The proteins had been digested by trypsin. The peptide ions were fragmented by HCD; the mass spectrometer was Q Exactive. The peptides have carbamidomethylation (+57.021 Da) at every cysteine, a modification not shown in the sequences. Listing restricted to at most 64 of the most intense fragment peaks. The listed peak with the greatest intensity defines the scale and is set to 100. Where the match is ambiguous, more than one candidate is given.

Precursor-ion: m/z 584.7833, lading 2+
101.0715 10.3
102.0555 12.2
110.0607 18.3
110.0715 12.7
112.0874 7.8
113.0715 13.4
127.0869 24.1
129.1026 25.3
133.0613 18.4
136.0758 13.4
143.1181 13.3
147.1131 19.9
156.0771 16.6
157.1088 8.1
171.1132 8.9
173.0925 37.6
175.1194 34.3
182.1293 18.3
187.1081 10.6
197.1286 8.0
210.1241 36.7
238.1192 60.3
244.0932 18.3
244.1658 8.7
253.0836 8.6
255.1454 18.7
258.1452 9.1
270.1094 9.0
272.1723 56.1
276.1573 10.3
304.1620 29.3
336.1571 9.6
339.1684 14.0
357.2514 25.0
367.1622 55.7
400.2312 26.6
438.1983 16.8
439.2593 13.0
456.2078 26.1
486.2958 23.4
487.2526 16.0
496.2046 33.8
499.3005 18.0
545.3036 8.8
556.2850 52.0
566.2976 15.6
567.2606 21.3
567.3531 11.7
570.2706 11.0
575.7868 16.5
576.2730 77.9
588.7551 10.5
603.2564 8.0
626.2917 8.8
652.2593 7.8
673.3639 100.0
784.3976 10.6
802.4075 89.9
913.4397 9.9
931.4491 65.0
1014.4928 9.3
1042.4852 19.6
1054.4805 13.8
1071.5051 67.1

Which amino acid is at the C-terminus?
Arginine (R).

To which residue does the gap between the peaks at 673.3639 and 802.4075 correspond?
It works out to 129.0436, which fits glutamate (E) (residue mass 129.0426).

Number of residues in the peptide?
11 residues in total.

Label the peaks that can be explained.
175.1194 (y1 +R) | 272.1723 (y2 +P) | 673.3639 (y6) | 802.4075 (y7 +E) | 1071.5051 (y10 +DPG) | 367.1622 (b4) | 496.2046 (b5 +E) | 157.1088 (y1-H2O) | 255.1454 (y2-NH3) | 784.3976 (y7-H2O) | 1054.4805 (y10-NH3) | 339.1684 (a4) | 576.2730 (precursor-NH3++) | 270.1094 (int DPG) | 102.0555 (imm. E) | 112.0874 (imm. R-NH3)

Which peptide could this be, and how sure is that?
PDPGESKGEPR, probability 0.95

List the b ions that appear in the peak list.
b4 and b5.

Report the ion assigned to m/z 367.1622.
Peak at m/z 367.1622, assigned b4: the first 4 residues (PDPG), charge 1+.

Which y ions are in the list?
y1, y2, y6, y7 and y10.

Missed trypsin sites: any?
Yes, 1; the enzyme did not cut after K7.